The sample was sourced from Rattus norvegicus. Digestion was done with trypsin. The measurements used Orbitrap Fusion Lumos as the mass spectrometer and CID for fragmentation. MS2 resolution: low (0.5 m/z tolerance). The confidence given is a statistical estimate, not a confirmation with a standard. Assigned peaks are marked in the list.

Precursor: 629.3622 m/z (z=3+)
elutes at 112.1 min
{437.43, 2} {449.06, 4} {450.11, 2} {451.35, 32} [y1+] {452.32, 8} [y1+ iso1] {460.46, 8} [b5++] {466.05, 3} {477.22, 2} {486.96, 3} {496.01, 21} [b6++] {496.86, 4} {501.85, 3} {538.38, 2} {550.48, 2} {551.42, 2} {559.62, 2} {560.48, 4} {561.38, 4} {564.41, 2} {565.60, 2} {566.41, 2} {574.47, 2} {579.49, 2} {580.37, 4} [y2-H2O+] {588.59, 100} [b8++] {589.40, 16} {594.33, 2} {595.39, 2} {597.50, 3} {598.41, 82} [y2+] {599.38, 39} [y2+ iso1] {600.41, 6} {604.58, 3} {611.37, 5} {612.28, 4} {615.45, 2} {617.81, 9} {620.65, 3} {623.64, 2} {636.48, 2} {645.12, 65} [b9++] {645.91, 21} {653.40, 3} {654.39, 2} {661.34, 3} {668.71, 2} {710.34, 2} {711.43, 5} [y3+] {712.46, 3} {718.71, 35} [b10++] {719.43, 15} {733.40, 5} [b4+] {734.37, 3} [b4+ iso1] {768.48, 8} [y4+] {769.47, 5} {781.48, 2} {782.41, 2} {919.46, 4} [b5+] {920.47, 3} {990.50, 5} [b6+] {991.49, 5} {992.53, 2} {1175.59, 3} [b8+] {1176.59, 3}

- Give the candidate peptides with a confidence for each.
  - [TMTpro]-VAEEWAQGIFK[TMTpro] 99%

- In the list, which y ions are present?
  y1, y2, y3 and y4.

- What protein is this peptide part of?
  Argininosuccinate lyase (Asl, P20673), residues 70 to 80.